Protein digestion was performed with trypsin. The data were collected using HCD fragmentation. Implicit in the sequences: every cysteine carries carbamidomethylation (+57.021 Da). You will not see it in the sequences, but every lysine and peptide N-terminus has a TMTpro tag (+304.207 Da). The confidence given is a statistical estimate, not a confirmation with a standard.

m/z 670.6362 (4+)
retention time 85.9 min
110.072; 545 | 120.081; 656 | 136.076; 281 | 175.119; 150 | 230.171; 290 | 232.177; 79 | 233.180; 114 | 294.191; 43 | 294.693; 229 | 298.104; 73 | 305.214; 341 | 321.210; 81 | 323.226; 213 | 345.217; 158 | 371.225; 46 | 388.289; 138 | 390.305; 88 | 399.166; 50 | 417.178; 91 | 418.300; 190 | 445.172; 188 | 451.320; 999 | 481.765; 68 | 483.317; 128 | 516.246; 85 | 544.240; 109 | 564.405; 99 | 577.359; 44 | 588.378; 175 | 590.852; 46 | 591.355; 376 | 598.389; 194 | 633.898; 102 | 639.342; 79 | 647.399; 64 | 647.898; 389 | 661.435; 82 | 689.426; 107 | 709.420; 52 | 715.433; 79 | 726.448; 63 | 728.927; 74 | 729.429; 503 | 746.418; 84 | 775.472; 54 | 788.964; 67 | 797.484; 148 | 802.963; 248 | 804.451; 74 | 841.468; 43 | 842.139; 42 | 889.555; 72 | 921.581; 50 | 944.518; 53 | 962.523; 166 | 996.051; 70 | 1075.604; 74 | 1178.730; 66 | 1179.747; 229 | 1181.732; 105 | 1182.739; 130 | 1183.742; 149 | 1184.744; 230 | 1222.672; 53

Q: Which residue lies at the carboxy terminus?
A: Lysine, i.e. K.

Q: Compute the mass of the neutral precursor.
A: 2678.516 Da, from (m/z − 1.00728) × 4.

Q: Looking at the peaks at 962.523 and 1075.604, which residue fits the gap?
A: A difference of 113.081 is observed; it matches leucine or isoleucine (L/I), residue mass 113.084.

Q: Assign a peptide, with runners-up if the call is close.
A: LKDSELYFLGTDTHK
Certainty: very strong, 99%

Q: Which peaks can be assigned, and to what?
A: y1 = 451.320 | immonium F = 120.081 | immonium H = 110.072 | b7 2+ = 729.429 | b6 2+ = 647.898 | b5 2+ = 591.355 | tag ion = 305.214 | immonium Y = 136.076 | b8 2+ = 802.963 | y2 2+ = 294.693 | b1 = 418.300 | y2 = 588.378 | y6 = 962.523 | y3 2+ = 345.217 | b3 2+ = 483.317 | y3 = 689.426 | a1 = 390.305 | y7 = 1075.604 | y4 = 804.451 | b12 2+ = 996.051 | y6 2+ = 481.765 | y8 = 1222.672 | y6-H2O = 944.518